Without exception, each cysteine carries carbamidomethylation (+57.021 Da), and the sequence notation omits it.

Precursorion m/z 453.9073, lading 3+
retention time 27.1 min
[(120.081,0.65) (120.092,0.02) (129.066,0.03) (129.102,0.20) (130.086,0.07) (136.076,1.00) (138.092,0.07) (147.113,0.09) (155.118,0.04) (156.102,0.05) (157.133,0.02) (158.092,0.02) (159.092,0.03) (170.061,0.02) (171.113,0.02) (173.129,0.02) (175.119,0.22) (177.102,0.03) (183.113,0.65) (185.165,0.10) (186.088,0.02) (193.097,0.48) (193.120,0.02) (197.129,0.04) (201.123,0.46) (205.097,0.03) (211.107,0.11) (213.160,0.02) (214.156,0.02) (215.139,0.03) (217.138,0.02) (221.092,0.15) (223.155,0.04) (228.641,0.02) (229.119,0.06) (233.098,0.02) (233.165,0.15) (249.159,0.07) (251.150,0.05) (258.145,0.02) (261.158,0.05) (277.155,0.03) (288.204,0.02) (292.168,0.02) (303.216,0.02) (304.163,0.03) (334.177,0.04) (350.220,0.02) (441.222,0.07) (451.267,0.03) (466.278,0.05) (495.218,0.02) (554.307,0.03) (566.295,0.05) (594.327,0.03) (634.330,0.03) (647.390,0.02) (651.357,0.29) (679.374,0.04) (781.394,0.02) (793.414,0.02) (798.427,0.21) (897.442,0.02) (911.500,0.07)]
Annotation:
- 175.119: y1
- 303.216: y2
- 466.278: y3
- 651.357: y5
- 798.427: y6
- 566.295: y9^2+
- 229.119: b2
- 158.092: y1-NH3
- 634.330: y5-NH3
- 781.394: y6-NH3
- 211.107: b2-H2O
- 201.123: a2
- 258.145: a3
- 177.102: internal FG-CO
- 186.088: internal GQ
- 193.097: internal GY-CO
- 205.097: internal FG
- 221.092: internal GY
- 233.165: internal LF-CO
- 249.159: internal YL-CO
- 261.158: internal LF
- 277.155: internal YL
- 292.168: internal YK
- 334.177: internal GYL
- 120.081: immonium F
- 136.076: immonium Y
Sequence: EVGYLFGQYKR
P(correct): 99%
PTMs: none | Chemical formula: C64H94N16O17 | Monoisotopic mass: 1358.6983 Da | Precursor error: +1.3 ppm | Explained intensity: 67% | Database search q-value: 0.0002 | Measured neutral mass: 1358.700 Da | Order taken from the database: E1-V2, G3-L5, G7-Q8

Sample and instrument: Enzymatic digestion was performed using trypsin. Tandem mass spectra were obtained on Q Exactive HF by means of HCD fragmentation.